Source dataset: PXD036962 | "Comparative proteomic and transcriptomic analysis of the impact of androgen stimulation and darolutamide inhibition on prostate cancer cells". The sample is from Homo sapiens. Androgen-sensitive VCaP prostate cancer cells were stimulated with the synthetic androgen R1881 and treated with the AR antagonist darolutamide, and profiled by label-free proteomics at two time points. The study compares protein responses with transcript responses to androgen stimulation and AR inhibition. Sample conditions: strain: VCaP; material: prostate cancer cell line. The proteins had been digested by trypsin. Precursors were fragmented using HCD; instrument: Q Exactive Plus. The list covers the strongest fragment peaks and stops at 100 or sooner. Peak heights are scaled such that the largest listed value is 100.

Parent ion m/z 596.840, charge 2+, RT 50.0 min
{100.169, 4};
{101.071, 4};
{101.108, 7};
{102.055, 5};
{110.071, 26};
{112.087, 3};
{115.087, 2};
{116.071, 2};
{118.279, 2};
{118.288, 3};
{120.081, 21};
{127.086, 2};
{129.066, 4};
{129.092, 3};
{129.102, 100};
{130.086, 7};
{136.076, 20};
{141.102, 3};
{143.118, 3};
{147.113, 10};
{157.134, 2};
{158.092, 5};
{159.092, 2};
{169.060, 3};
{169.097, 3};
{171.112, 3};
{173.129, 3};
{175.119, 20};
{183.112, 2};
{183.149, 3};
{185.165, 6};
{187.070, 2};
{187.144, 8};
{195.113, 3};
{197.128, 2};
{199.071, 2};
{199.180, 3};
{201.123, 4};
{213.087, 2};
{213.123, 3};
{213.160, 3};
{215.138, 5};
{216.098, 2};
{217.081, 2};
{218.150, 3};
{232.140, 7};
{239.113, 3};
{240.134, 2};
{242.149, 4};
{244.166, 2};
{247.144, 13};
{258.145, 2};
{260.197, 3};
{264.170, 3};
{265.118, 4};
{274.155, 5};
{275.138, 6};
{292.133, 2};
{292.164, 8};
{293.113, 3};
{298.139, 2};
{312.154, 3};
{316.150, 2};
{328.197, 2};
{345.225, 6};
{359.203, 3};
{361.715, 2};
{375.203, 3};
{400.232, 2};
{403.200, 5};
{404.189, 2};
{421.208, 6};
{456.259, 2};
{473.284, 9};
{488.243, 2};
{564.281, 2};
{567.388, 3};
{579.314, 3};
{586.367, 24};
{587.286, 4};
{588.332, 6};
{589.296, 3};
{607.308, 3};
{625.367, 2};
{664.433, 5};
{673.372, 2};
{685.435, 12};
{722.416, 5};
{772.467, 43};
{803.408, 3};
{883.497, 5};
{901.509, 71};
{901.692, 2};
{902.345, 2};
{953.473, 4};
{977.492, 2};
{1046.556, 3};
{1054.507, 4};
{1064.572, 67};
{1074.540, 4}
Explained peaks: 101.07 (immonium Q) | 101.11 (a1) | 102.06 (immonium E) | 112.09 (immonium R-NH3) | 136.08 (immonium Y) | 143.12 (internal-LG-CO) | 158.09 (y1-NH3) | 171.11 (internal-LG) | 175.12 (y1) | 185.17 (internal-VL-CO) | 199.07 (internal-ES-H2O) | 213.16 (internal-VL) | 217.08 (internal-ES) | 232.14 (y2) | 242.15 (internal-LQ) | 264.17 (a2) | 265.12 (internal-YE-CO) | 274.16 (b2-H2O) | 275.14 (b2-NH3) | 292.16 (b2) | 293.11 (internal-YE) | 298.14 (internal-ESV-H2O) | 316.15 (internal-ESV) | 328.20 (y3-NH3) | 345.23 (y3) | 403.20 (b3-H2O) | 421.21 (b3) | 456.26 (y4-NH3) | 473.28 (y4) | 579.31 (a5) | 586.37 (y5) | 589.30 (b5-H2O) | 607.31 (b5) | 685.44 (y6) | 772.47 (y7) | 883.50 (y8-H2O) | 901.51 (y8) | 1046.56 (y9-H2O) | 1064.57 (y9)
Best hit: KYESVLQLGR - high, 99%
PTMs: none | Chemical formula: C53H89N15O16 | Monoisotopic mass: 1191.6612 Da | Share of listed intensity explained: 54% | Bond coverage: 9 of 9 | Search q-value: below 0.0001 | Measured neutral mass: 1191.665 Da | Stretches of unproven order: none